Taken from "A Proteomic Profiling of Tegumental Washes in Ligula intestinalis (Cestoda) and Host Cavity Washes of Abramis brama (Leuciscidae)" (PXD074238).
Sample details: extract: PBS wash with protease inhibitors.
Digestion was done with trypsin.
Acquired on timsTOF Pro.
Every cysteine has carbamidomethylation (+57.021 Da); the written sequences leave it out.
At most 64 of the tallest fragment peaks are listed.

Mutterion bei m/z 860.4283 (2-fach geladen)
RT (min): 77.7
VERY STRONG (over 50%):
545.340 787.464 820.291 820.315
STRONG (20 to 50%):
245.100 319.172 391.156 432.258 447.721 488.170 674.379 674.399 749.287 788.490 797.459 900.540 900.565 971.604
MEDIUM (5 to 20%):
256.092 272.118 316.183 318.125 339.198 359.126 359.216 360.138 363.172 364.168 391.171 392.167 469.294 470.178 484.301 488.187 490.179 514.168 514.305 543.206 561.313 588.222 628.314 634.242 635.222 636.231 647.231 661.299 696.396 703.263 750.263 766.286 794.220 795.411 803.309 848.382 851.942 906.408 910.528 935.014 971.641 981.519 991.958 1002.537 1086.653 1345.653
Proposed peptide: (+27.99)-GFGTDENAIIELLGSR
Probability: 0.90
Mods: formylation on the N-terminus
Molecular formula: C74H118N20O27
Calculated monoisotopic mass: 1718.8475 Da
Error: -3.2 ppm
Share of listed intensity explained: 38%
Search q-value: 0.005
Measured neutral mass: 1718.842 Da
Peak labels:
y3	319.172
b4	391.156
y4	432.258
b5-H2O	488.170
y5	545.340
b6	635.222
y6	674.379
b7	749.287
y7	787.464
b8	820.315
y8	900.540
y9	971.604